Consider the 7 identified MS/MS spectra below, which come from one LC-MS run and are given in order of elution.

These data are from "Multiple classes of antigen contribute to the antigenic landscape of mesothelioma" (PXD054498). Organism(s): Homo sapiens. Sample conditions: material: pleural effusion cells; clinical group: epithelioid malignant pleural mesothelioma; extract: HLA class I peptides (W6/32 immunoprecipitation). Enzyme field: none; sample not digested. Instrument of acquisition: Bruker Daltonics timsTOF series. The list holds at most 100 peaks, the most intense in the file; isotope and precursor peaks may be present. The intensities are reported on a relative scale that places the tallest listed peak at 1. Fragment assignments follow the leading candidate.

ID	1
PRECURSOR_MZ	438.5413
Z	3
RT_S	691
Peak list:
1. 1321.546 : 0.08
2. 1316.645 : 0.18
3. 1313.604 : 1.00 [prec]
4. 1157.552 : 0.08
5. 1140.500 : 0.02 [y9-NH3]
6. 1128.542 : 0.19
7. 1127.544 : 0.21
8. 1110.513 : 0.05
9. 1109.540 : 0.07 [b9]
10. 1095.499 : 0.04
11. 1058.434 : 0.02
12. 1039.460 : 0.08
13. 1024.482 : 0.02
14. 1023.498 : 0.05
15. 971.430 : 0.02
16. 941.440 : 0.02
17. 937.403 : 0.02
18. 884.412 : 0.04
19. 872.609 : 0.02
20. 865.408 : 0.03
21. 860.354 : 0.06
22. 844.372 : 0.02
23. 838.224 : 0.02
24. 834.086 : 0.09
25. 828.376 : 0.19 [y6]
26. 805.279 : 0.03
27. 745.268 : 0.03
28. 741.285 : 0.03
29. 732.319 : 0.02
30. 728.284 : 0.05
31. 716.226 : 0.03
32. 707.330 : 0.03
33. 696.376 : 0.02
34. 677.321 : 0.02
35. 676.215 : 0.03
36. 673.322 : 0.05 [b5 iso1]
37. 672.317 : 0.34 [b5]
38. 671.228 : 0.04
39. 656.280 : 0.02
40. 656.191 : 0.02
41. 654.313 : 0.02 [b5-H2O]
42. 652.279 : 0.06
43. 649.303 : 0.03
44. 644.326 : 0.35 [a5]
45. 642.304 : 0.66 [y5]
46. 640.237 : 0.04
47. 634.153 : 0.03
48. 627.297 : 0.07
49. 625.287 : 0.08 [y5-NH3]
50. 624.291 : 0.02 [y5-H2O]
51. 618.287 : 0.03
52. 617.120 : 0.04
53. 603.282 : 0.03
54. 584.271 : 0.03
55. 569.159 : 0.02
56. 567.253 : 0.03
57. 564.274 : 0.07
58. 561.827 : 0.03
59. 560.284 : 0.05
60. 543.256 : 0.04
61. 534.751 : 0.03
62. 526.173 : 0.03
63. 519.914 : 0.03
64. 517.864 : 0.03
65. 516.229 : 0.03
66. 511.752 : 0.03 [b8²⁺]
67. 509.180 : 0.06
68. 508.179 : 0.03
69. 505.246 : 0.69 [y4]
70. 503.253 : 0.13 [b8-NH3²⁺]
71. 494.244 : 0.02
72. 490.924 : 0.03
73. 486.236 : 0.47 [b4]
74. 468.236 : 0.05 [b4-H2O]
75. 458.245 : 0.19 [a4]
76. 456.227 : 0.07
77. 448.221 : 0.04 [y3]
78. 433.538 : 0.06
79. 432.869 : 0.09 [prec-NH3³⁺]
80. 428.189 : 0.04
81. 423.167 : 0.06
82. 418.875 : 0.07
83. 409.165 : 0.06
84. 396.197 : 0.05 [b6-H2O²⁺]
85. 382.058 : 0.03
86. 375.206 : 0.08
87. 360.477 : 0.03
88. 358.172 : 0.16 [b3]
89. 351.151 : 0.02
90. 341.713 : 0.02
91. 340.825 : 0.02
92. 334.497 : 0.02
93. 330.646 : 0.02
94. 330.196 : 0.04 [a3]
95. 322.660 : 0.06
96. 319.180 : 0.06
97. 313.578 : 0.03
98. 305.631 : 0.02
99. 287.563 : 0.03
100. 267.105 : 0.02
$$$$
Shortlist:
1) RSNQWHGRSW (confident)

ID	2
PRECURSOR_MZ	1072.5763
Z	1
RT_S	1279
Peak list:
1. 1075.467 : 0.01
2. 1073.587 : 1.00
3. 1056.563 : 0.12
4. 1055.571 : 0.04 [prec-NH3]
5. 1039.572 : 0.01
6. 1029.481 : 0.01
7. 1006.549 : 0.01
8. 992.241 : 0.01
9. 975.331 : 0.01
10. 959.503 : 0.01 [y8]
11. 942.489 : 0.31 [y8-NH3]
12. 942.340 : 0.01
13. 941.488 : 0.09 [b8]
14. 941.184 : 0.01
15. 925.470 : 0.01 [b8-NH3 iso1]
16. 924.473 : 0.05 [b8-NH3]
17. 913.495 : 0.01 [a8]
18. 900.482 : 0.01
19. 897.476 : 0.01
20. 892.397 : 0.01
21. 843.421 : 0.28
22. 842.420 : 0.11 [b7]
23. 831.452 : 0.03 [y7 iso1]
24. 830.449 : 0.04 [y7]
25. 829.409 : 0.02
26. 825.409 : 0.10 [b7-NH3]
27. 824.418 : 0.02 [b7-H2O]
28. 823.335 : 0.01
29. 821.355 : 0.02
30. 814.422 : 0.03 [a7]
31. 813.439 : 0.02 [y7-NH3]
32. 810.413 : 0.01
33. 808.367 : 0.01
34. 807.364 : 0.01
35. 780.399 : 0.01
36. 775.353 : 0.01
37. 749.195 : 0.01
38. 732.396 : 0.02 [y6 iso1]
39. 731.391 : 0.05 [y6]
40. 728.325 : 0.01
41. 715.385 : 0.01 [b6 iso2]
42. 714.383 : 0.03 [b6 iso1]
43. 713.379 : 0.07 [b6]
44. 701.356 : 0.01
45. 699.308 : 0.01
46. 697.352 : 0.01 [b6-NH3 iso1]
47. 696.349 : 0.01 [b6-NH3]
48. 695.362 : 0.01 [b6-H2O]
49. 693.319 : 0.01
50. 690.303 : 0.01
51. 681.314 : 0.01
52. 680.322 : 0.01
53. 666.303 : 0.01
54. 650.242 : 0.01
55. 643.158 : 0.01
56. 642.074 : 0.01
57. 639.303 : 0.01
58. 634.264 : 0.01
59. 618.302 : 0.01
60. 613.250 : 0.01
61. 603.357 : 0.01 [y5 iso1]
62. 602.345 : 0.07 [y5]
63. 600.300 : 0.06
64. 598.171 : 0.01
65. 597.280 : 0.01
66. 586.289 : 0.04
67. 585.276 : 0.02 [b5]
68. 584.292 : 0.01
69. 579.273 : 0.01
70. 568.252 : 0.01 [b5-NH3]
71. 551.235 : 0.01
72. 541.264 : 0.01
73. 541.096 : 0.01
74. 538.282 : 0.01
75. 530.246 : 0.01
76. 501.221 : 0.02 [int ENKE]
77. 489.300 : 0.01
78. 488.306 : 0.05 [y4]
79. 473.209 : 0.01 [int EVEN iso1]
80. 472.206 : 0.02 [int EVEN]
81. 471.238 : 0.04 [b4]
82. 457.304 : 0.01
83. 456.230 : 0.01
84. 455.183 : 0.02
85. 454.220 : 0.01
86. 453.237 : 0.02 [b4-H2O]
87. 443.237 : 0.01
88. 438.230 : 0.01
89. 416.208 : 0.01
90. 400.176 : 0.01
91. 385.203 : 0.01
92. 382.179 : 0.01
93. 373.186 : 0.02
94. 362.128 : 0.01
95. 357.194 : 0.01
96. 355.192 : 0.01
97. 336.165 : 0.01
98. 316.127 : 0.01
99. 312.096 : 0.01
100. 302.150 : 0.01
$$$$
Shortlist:
1) IEVENKEVL (confident)

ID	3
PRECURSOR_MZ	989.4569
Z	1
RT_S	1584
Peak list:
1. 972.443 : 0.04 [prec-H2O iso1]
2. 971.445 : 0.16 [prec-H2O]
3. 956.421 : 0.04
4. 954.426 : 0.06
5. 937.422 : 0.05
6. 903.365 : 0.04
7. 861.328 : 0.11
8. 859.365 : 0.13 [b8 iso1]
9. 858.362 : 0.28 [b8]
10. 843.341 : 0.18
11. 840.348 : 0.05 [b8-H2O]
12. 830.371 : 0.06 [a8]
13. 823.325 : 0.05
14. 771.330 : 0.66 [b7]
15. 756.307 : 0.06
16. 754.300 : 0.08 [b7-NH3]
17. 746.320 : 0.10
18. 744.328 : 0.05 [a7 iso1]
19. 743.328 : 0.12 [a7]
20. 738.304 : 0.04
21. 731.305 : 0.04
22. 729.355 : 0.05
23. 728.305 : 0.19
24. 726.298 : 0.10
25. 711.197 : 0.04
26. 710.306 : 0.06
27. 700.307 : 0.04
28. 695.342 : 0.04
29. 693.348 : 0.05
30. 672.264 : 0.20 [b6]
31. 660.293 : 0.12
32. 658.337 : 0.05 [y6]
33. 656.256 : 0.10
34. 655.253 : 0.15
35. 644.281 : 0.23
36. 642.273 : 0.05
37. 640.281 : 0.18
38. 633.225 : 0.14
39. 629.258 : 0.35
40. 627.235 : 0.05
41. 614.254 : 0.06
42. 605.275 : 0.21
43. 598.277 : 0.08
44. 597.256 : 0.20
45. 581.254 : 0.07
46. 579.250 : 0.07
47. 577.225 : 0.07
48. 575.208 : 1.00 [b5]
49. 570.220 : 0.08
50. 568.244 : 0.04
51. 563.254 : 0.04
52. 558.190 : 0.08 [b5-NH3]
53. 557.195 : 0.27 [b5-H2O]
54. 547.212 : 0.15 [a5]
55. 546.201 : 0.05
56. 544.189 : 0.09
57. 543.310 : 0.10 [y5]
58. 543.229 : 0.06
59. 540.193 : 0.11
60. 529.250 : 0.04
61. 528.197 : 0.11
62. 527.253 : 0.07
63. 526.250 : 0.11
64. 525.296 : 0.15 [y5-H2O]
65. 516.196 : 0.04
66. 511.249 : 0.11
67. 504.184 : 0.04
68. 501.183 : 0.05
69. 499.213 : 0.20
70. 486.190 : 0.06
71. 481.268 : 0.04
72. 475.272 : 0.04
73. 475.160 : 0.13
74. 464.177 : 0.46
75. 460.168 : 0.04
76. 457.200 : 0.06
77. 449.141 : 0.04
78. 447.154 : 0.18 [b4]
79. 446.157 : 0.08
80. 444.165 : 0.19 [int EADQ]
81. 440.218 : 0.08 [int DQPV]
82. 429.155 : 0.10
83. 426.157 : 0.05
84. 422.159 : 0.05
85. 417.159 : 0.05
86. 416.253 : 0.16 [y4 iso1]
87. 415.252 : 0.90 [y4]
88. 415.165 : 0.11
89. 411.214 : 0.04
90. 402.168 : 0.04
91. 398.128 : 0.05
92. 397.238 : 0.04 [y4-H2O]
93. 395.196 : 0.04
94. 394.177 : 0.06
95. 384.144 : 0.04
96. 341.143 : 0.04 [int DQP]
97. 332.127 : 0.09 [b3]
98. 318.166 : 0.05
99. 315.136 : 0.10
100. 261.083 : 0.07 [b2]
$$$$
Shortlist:
1) MEADQPVSL (confident)

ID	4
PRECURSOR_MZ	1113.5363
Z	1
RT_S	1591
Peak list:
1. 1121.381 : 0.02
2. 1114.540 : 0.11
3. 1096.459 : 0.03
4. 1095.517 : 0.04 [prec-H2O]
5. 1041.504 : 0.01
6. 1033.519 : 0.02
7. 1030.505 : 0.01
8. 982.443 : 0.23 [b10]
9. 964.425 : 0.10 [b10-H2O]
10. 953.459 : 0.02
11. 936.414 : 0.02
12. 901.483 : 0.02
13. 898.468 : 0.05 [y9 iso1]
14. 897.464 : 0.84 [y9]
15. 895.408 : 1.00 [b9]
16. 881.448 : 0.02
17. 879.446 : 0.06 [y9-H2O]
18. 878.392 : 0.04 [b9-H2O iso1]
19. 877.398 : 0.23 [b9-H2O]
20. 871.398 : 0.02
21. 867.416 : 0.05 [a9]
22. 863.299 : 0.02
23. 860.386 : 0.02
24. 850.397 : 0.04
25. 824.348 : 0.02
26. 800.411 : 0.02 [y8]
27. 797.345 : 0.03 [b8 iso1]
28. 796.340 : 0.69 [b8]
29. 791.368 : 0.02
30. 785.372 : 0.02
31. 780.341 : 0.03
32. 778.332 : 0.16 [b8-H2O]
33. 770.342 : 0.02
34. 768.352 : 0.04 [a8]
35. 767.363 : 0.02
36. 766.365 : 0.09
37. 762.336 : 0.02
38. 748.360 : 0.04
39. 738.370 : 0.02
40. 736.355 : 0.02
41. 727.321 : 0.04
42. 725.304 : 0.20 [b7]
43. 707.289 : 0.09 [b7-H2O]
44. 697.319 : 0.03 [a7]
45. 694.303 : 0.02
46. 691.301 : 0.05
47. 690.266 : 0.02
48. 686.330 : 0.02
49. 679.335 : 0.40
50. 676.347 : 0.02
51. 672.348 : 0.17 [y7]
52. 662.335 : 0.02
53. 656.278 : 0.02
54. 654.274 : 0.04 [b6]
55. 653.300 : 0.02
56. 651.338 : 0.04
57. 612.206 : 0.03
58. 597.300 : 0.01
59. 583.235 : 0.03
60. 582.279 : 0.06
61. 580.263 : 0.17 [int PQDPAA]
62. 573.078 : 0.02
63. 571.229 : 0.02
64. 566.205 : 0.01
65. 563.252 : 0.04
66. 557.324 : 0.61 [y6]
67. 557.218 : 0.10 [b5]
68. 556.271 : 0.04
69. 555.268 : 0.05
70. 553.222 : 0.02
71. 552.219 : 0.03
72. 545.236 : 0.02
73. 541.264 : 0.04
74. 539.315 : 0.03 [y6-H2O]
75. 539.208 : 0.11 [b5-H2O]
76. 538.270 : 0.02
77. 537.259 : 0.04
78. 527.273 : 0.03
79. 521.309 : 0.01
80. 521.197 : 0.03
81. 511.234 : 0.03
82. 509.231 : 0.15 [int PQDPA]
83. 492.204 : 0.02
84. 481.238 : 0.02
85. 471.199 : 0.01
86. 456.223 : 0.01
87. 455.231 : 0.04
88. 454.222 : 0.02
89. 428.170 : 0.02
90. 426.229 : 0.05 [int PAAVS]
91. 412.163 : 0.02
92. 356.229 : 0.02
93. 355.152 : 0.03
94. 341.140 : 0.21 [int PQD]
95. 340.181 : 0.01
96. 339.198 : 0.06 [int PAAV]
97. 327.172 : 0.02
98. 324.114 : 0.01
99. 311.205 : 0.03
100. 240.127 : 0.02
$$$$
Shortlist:
1) SEPQDPAAVSL (confident)

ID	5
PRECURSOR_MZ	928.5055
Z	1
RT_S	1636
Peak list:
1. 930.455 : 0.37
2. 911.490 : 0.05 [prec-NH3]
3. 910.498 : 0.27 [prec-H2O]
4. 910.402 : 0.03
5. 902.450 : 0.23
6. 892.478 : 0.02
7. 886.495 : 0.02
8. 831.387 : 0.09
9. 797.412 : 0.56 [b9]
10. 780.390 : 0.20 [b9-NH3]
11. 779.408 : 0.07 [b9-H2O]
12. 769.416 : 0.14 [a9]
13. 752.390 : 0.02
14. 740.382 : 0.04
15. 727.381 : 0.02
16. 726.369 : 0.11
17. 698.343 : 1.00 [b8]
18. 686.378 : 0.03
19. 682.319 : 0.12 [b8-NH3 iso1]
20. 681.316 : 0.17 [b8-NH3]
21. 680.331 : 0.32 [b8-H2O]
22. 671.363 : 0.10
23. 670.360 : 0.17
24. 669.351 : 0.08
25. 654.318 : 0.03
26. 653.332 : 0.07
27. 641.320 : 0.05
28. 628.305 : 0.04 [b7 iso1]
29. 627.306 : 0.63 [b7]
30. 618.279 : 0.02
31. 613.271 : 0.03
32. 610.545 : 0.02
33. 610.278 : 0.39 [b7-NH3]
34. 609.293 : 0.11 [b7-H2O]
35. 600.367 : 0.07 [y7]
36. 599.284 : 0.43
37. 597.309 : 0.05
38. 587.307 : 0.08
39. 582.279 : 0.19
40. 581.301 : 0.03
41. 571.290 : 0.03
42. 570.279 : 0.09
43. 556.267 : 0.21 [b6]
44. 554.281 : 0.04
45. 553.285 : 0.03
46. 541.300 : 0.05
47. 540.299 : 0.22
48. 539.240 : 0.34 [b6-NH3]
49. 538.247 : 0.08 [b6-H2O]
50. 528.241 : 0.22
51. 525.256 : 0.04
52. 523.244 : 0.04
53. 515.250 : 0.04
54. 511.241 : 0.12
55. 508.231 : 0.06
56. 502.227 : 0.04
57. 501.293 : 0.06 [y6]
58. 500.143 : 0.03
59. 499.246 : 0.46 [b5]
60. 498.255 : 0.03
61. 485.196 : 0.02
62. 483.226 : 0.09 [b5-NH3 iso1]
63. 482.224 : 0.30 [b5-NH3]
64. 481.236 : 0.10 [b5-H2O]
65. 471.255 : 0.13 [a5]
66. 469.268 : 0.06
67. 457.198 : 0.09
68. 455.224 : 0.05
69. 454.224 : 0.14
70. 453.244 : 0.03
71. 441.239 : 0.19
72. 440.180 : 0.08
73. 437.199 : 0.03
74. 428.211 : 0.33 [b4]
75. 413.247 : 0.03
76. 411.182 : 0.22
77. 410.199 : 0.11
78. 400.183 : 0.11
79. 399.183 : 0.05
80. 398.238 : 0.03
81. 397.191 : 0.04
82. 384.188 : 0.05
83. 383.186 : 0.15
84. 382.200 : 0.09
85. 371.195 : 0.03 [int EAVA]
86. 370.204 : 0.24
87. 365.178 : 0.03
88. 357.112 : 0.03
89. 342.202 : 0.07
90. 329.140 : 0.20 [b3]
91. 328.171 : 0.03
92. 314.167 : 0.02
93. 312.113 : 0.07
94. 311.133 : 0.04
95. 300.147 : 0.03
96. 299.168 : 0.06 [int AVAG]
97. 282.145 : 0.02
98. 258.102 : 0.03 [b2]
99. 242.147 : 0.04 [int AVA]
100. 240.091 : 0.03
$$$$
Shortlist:
1) QEAVAGAAVL (confident)

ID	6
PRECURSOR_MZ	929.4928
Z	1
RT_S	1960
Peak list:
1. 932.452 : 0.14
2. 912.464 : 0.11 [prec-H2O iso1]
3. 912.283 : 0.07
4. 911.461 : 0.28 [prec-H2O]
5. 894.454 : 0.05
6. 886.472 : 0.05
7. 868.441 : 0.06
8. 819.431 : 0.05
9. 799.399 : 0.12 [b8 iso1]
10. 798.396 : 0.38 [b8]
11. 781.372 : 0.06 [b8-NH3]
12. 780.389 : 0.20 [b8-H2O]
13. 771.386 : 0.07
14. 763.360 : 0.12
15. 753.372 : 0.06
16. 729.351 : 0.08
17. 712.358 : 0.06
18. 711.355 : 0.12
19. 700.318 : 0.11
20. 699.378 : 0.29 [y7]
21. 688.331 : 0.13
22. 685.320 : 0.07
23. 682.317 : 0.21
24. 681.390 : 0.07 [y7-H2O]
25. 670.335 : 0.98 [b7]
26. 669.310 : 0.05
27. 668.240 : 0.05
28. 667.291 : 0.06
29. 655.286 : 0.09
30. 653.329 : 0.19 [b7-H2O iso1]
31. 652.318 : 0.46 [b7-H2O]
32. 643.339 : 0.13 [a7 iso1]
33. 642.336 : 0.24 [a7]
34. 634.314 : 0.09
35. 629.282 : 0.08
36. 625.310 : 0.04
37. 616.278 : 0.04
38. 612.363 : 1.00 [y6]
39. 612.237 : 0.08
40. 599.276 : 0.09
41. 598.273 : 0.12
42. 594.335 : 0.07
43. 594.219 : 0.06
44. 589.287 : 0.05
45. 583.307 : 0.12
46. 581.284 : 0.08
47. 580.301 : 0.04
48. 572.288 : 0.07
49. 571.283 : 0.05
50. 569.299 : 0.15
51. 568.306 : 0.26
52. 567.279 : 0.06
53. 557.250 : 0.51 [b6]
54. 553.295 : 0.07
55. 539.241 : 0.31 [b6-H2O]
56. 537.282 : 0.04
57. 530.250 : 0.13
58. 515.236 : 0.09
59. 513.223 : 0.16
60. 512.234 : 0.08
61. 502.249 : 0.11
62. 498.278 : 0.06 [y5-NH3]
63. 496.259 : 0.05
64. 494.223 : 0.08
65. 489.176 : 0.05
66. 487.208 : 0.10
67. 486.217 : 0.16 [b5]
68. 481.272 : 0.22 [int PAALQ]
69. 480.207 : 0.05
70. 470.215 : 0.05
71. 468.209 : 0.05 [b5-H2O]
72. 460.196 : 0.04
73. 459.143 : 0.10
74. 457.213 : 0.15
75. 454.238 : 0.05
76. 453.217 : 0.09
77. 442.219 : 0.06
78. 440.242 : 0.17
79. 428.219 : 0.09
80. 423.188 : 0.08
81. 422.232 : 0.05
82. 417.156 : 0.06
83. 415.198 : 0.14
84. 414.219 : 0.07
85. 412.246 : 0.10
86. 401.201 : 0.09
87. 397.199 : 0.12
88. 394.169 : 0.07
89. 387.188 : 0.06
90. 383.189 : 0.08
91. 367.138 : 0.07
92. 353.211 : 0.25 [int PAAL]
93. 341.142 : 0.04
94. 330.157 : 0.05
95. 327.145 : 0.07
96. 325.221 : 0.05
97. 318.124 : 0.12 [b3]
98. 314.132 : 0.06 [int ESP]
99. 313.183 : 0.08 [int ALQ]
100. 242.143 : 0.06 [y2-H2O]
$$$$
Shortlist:
1) TESPAALQL (confident)

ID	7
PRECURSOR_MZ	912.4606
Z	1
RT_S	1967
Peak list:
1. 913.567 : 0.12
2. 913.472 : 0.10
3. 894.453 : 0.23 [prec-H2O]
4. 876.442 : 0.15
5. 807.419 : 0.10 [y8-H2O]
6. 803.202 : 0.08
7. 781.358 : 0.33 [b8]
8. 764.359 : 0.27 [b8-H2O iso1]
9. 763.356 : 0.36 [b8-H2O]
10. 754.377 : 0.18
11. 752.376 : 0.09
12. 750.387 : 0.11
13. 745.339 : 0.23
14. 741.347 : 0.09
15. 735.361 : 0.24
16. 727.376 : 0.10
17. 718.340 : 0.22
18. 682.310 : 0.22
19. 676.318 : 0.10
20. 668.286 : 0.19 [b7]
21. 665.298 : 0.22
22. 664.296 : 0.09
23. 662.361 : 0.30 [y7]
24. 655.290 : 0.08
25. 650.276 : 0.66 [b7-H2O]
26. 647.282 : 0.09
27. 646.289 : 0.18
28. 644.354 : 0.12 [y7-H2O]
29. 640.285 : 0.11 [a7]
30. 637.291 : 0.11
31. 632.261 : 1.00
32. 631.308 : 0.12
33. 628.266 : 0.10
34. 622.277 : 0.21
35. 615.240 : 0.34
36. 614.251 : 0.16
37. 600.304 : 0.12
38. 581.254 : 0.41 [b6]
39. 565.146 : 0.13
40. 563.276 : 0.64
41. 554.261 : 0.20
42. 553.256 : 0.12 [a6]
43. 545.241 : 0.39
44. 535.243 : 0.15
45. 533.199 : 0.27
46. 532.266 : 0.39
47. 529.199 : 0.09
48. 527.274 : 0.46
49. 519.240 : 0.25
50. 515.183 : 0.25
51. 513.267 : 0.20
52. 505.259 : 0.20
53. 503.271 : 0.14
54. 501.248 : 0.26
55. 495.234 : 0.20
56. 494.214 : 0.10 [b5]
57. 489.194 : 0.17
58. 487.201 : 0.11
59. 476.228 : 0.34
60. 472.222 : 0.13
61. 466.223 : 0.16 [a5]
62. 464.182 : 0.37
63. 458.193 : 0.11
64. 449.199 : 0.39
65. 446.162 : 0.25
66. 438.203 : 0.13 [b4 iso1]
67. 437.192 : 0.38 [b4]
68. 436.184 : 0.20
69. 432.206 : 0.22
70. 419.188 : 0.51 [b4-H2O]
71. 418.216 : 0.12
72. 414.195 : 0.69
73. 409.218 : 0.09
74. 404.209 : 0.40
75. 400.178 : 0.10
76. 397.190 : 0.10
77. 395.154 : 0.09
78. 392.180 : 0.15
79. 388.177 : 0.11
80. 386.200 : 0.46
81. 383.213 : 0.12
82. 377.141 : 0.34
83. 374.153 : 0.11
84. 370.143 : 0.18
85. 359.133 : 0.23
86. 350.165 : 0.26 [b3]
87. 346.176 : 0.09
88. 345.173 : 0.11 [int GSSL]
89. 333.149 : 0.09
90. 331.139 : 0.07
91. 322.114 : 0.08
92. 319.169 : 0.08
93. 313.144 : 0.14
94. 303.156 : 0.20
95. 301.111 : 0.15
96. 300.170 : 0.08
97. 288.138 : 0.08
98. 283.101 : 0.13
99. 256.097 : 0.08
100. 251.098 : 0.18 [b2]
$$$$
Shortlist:
1) SYVSGSSLL (confident)